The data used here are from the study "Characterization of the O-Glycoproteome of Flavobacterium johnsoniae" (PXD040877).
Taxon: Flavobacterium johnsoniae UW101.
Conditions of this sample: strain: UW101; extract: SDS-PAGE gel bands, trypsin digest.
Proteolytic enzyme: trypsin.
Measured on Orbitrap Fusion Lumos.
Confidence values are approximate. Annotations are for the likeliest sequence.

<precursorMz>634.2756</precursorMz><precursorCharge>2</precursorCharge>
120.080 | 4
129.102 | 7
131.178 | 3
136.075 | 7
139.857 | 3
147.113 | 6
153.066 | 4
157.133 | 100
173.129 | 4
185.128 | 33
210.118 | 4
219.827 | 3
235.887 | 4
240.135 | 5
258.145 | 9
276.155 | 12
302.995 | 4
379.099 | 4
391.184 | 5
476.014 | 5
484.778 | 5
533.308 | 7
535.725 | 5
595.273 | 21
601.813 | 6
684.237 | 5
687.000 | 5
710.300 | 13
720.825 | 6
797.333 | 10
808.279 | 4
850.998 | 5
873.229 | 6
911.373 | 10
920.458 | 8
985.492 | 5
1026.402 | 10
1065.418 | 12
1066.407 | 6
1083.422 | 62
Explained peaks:
| m/z | ion |
|---|---|
| 157.133 | a2 |
| 1083.422 | y10 |
| 185.128 | b2 |
| 595.273 | y5 |
| 710.300 | y6 |
| 276.155 | y2 |
| 1065.418 | y10-H2O |
| 911.373 | y8 |
| 1026.402 | y9 |
| 797.333 | y7 |
| 258.145 | y2-H2O |
| 129.102 | y1-H2O |
| 147.113 | y1 |
| 391.184 | y3 |
| 120.080 | Imm-F |
First choice: AIGDNSDGFDEK
Confidence: 99%
PTMs: none
Chemical formula: C52H78N14O23
Theoretical neutral mass: 1266.5364 Da
Explained intensity: 72%
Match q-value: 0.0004
Source protein: YD repeat protein (Fjoh_0606, A5FMC0)
Location: 1069-1080
Order not shown by the fragments: A1-I2, G8-F9